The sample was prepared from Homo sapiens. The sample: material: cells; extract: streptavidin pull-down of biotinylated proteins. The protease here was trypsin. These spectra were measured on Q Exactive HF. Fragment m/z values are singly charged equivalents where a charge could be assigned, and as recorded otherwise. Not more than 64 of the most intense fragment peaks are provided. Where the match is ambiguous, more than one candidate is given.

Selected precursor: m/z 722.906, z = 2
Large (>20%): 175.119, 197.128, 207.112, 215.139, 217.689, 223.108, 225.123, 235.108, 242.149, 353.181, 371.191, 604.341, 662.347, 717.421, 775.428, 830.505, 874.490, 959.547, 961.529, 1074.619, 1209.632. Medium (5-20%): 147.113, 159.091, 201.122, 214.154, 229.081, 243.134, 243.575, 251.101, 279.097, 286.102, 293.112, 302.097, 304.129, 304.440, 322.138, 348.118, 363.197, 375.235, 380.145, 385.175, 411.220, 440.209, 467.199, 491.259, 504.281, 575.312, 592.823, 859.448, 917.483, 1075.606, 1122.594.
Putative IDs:
1. ELQLSVLSAESLR - 99%
Intensity explained: 44%; Cleavages seen: 10 of 12; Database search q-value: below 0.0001; Source protein: Phosphatidylinositol 4-phosphate 3-kinase C2 domain-containing subunit alpha (PIK3C2A, O00443); Protein's organism: Homo sapiens; Measured neutral mass: 1443.797 Da
Peaks accounted for: y1 175.12, internal LS 201.12, internal LQ-CO 214.15, a2 215.14, b2-H2O 225.12, internal LQ 242.15, b2 243.13, b3-H2O 353.18, b3 371.19, y3 375.24, y4 504.28, y5 575.31, y6 662.35, y7 775.43, y8 874.49, y9 961.53, y10 1074.62